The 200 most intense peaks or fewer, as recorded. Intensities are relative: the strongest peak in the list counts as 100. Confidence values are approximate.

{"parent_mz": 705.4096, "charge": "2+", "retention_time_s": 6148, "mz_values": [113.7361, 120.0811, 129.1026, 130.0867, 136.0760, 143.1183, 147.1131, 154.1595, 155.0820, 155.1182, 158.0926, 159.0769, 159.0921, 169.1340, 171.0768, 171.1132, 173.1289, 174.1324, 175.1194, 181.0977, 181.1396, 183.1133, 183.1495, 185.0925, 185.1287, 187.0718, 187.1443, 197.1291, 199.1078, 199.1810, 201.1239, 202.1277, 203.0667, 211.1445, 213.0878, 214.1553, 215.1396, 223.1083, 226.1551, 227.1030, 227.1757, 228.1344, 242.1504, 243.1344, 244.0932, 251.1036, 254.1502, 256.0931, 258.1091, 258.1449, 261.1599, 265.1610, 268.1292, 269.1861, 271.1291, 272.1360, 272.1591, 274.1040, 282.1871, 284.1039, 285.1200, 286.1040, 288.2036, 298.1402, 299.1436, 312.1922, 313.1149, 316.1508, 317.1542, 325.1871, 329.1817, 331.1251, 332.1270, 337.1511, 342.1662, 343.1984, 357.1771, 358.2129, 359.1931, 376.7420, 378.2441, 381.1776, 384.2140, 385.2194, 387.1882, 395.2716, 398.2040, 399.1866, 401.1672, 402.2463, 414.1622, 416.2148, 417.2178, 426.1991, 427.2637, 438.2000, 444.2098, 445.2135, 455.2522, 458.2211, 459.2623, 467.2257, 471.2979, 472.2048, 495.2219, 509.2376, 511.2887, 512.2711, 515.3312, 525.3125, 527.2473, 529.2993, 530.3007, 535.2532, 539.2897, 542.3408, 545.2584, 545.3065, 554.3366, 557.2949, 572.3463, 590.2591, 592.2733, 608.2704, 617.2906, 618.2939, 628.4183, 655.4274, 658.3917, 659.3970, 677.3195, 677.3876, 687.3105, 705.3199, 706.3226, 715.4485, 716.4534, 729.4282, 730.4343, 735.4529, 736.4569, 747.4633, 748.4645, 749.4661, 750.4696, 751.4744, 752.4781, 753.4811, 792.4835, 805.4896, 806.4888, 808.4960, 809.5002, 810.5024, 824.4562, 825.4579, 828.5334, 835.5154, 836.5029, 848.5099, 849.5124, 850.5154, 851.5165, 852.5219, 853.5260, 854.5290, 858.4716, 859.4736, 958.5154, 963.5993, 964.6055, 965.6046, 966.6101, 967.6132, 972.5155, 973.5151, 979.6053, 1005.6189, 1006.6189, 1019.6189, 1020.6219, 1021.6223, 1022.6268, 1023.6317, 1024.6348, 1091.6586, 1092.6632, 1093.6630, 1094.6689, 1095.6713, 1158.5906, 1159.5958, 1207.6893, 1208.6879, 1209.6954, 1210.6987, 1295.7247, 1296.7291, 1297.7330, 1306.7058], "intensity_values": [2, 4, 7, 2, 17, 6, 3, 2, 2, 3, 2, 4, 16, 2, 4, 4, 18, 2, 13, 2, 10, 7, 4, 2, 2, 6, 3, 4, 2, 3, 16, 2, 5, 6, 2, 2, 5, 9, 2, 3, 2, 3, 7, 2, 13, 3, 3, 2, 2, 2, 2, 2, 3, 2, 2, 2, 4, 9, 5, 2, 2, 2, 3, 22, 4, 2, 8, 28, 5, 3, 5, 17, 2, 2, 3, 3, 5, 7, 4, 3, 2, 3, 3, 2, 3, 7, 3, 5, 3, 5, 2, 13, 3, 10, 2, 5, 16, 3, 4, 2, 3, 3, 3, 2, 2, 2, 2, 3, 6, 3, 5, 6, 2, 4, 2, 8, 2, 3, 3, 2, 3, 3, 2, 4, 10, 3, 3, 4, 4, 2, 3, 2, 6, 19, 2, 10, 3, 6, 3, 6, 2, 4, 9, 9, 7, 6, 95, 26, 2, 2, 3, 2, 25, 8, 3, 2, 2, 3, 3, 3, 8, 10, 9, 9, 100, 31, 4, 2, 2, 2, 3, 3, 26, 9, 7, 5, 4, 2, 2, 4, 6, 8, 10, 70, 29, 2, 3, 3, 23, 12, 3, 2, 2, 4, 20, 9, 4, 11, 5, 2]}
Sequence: LSDAGITPLFLTR(+6.02) [high]
Modified residues: a heavy SILAC label on R13
Calculated mass: 1408.8021 Da
Bonds covered: 12 of 12
Measured neutral mass: 1408.805 Da
Ion assignments: 853.53 = y7 | 752.48 = y6 | 1023.63 = y9 | 854.53 = y7 iso1 | 1024.63 = y9 iso1 | 316.15 = b3 | 966.61 = y8 | 753.48 = y6 iso1 | 1094.67 = y10 | 298.14 = b3-18 | 1209.70 = y11 | 173.13 = a2 | 331.13 = internal SDAG | 444.21 = b5 | 201.12 = b2 | 244.09 = internal DAG | 416.21 = a5 | 1095.67 = y10 iso1 | 1296.73 = y12 | 426.20 = b5-18 | 181.14 = y1 | 1210.70 = y11 iso1 | 967.61 = y8 iso1 | 274.10 = internal SDA | 542.34 = y4 | 358.21 = internal PLF | 242.15 = internal AGI | 183.11 = b2-18 | 395.27 = y3 | 143.12 = internal GI-28 | 529.30 = a6 | 735.45 = y6-17 | 187.07 = internal DA | 211.14 = internal PL | 357.18 = internal DAGI | 203.07 = internal SD | 282.19 = y2 | 215.14 = internal IT | 317.15 = b3 iso1 | 1297.73 = y12 iso1 | 655.43 = y5 | 272.16 = internal GIT | 171.11 = internal GI | 359.19 = a4 | 299.14 = b3-18 iso1 | 197.13 = internal IT-18 | 183.15 = internal PL-28 | 159.08 = internal DA-28 | 120.08 = immonium F | 445.21 = b5 iso1 | 835.52 = y7-18 | 836.50 = y7-17 | 387.19 = b4 | 471.30 = internal PLFL | 343.20 = internal AGIT | 376.74 = y6^2 | 572.35 = internal PLFLT | 254.15 = internal GIT-18 | 459.26 = internal TPLF | 417.22 = a5 iso1 | 187.14 = internal IT-28 | 525.31 = y4-17 | 261.16 = internal LF | 202.13 = b2 iso1 | 332.13 = internal SDAG iso1 | 1005.62 = y9-18 | 312.19 = internal ITP | 199.11 = internal TP | 181.10 = internal TP-18 | 256.09 = internal SDA-18 | 265.16 = y2-17 | 427.26 = y7^2 | 736.46 = y6-17 iso1 | 378.24 = y3-17 | 557.29 = b6 | 174.13 = a2 iso1 | 530.30 = a6 iso1 | 1006.62 = y9-18 iso1

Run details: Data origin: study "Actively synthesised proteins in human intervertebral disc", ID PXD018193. Sample organism: Homo sapiens. Sample details: material: nucleus pulposus; clinical group: adolescent idiopathic scoliosis (young, non-degenerated); treatment: ex vivo explant culture with heavy arginine and lysine in hypoxia (1% oxygen); time: 7 days; medium: arginine- and lysine-free alpha-MEM with 10% dialysed FBS, Arg6 and Lys4. The peptides result from digestion with trypsin. Measured on Orbitrap Fusion Lumos (HCD).